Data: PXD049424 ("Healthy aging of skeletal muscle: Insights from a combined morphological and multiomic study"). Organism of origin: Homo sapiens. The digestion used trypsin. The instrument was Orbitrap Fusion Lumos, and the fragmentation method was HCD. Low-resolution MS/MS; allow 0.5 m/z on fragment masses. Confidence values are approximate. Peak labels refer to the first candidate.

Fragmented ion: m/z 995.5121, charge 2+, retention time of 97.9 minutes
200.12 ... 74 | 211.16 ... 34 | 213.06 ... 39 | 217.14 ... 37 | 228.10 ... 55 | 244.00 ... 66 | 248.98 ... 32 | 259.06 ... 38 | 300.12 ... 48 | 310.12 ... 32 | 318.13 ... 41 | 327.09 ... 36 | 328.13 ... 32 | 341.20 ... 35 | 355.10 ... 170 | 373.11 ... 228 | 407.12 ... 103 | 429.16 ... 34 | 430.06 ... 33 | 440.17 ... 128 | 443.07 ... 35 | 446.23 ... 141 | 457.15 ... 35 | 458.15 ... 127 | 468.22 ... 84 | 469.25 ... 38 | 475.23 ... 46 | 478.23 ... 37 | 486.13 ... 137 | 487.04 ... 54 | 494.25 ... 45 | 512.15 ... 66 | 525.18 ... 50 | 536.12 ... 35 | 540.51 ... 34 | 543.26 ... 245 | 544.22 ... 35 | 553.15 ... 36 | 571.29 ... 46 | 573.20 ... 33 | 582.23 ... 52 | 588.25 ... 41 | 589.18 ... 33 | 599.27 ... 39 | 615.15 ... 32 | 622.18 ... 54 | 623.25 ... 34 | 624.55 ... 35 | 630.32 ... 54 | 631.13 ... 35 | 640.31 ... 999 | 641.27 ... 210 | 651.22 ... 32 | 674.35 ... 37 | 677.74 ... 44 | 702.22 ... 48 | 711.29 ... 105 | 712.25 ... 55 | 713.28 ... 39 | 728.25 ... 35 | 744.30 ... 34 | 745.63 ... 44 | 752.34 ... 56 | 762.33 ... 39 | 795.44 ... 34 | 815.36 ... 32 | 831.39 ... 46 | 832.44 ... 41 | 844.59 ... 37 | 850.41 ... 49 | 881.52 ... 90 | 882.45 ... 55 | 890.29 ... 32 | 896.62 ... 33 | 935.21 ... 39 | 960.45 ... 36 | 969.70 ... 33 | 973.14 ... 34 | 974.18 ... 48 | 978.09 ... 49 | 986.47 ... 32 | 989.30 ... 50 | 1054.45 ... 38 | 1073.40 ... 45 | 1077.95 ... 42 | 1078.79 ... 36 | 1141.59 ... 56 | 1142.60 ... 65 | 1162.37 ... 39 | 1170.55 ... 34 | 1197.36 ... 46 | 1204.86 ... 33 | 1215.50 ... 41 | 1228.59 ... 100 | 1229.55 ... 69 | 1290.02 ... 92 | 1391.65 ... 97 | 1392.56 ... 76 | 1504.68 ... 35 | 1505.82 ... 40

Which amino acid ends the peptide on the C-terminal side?
Lysine, i.e. K.

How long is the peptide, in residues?
Peptide length = 18 residues.

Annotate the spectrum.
{"y4": 446.23, "y5": 543.26, "y6": 640.31, "y7": 711.29, "y9": 881.52, "y11": 1141.59, "y12": 1228.59, "y13": 1391.65, "b2": 259.06, "b3": 373.11, "b4": 486.13, "b5": 599.27, "b6": 762.33, "y2-NH3": 217.14, "y4-NH3": 429.16, "b3-H2O": 355.10, "b4-H2O": 468.22, "b5-NH3": 582.23, "b6-H2O": 744.30, "b7-H2O": 831.39, "a4": 458.15, "b4 M+1": 487.04, "y5 M+1": 544.22, "y6 M+1": 641.27, "y7 M+1": 712.25, "y9 M+1": 882.45, "y12 M+1": 1229.55, "y13 M+1": 1392.56}

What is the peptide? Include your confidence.
EENIIYSFLGLAPPPDSK (99%)

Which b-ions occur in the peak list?
b2, b3, b4, b5 and b6.

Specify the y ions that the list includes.
y4, y5, y6, y7, y9, y11, y12 and y13.

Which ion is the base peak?
The identity of the m/z 640.31 peak is y6: the last 6 residues (PPPDSK), charge 1+.